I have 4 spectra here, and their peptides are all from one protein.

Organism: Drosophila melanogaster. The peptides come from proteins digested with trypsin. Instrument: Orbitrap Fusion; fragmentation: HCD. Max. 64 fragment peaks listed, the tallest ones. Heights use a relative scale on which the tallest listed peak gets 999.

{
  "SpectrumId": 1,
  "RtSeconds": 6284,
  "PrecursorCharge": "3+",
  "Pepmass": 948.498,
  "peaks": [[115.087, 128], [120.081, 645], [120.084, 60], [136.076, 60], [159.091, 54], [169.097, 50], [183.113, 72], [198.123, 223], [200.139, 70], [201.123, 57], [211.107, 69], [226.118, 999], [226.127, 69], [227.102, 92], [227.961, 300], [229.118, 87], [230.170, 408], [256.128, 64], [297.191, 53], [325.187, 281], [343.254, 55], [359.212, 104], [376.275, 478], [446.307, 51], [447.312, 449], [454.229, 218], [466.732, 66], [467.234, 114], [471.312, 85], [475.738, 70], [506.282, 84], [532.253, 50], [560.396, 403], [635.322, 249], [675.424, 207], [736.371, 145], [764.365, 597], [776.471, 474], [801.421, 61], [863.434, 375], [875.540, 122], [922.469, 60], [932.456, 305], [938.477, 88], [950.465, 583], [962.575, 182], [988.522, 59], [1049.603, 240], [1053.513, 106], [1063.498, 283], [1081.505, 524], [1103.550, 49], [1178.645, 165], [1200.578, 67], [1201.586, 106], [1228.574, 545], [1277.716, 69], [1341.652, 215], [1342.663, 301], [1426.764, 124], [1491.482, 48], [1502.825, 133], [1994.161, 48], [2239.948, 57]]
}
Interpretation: (tmt)-EFEEVSMFLPQVESSVTDLAK(tmt) 99%
Fragment annotation:
120.081: F immonium
183.113: int VT-H2O
198.123: int PQ-CO
201.123: int VT
211.107: int EV-H2O
226.118: int PQ
229.118: int EV
230.170: cleaved tag
325.187: int PQV
359.212: b1
376.275: y1
447.312: y2
454.229: int PQVE
506.282: b2
560.396: y3
635.322: b3
675.424: y4
736.371: a4
764.365: b4
776.471: y5
863.434: b5
875.540: y6
922.469: a6
932.456: b6-H2O
950.465: b6
962.575: y7
1049.603: y8
1053.513: a7
1063.498: b7-H2O
1081.505: b7
1178.645: y9
1200.578: a8
1228.574: b8
1277.716: y10
1341.652: b9
1342.663: b9 13C
1502.825: y12

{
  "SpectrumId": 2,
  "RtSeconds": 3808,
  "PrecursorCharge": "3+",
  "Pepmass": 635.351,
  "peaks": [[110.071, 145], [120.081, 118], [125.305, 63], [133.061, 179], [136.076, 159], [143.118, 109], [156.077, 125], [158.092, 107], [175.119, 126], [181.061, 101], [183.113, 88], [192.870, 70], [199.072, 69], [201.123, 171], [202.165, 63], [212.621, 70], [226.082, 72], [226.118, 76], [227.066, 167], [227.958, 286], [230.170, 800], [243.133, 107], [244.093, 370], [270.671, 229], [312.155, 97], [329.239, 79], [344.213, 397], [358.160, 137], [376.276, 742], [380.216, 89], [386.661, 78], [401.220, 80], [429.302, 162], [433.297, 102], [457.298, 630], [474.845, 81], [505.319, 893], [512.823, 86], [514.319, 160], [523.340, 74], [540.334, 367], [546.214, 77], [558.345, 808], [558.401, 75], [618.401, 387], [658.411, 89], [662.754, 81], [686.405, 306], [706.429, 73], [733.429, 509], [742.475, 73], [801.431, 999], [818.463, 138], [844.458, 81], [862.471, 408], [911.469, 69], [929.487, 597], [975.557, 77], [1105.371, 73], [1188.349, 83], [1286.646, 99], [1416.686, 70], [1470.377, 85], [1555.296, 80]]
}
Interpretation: (tmt)-NLTQDQLEDLEK(tmt) 99%
Fragment annotation:
230.170: cleaved tag
243.133: int LE
244.093: int QD
344.213: b1
358.160: int LED
376.276: y1
429.302: a2
457.298: b2
505.319: y2
540.334: b3-H2O
558.345: b3
618.401: y3
658.411: a4
686.405: b4
733.429: y4
801.431: b5
844.458: y5-H2O
862.471: y5
929.487: b6
975.557: y6
1286.646: b9

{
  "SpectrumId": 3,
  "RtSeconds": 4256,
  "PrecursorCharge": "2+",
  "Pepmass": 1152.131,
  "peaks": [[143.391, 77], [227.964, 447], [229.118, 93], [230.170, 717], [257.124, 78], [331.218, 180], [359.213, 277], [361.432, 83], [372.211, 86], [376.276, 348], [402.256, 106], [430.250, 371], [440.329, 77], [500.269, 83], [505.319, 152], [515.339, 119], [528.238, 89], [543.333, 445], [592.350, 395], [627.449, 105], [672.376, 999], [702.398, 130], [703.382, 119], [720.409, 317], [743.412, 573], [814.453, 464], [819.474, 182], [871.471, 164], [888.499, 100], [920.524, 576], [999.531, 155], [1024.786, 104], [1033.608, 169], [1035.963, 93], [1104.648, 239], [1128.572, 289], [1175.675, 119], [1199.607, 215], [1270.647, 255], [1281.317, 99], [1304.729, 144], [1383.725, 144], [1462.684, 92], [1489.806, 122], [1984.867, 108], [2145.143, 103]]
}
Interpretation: (tmt)-EAIEAAGQEAAITVQSEK(tmt) 99%
Fragment annotation:
230.170: cleaved tag
257.124: int AGQ
331.218: a1
359.213: b1
376.276: y1
402.256: a2
430.250: b2
505.319: y2
515.339: a3
543.333: b3
592.350: y3
672.376: b4
702.398: y4-H2O
703.382: y4-NH3
720.409: y4
743.412: b5
814.453: b6
819.474: y5
871.471: b7
920.524: y6
999.531: b8
1033.608: y7
1104.648: y8
1128.572: b9
1175.675: y9
1199.607: b10
1270.647: b11
1304.729: y10
1383.725: b12
1489.806: y12

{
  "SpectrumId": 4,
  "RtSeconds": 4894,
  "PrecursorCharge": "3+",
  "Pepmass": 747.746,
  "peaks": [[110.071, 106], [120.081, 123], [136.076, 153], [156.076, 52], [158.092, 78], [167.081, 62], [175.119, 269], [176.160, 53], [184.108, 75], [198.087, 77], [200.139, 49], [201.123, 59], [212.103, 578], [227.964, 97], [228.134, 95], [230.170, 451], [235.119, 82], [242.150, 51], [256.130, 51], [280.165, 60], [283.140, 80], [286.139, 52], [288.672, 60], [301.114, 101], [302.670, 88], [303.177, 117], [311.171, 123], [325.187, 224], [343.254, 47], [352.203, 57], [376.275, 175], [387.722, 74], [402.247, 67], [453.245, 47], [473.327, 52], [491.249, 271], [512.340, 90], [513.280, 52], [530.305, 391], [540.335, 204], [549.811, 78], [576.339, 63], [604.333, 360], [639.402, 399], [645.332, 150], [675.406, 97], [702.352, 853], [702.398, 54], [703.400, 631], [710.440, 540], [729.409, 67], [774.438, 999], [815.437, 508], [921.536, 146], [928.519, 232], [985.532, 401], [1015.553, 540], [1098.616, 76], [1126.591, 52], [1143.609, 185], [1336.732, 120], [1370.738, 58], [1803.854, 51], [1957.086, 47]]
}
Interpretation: (tmt)-M(ox)NLVAPNLQSLIGDQVGAR 99%
Fragment annotation:
158.092: y1-NH3
175.119: y1
184.108: int PN-CO
200.139: int NL-CO
201.123: int SL
212.103: int PN
228.134: int NL
230.170: cleaved tag
242.150: int LQ
283.140: int APN
286.139: int IGD
301.114: int GDQ
303.177: y3
325.187: int PNL
402.247: y4
453.245: int PNLQ
491.249: b2
513.280: y5-NH3
530.305: y5
540.335: b3-CH4SO
576.339: a3
604.333: b3
639.402: b4-CH4SO
645.332: y6
675.406: a4
702.352: y7
703.400: b4
710.440: b5-CH4SO
774.438: b5
815.437: y8
921.536: b7-CH4SO
928.519: y9
985.532: b7
1015.553: y10
1098.616: b8
1126.591: y11-NH3
1143.609: y11
1370.738: y13

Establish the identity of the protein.
Nucleolar protein 56 (Nop56, Q8IGT5).

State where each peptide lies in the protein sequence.
EFEEVSMFLPQVESSVTDLAK (21-41), NLTQDQLEDLEK (223-234), MNLVAPNLQSLIGDQVGAR (290-308), EAIEAAGQEAAITVQSEK (424-441).

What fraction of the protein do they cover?
70 of 496 residues, which is 14%.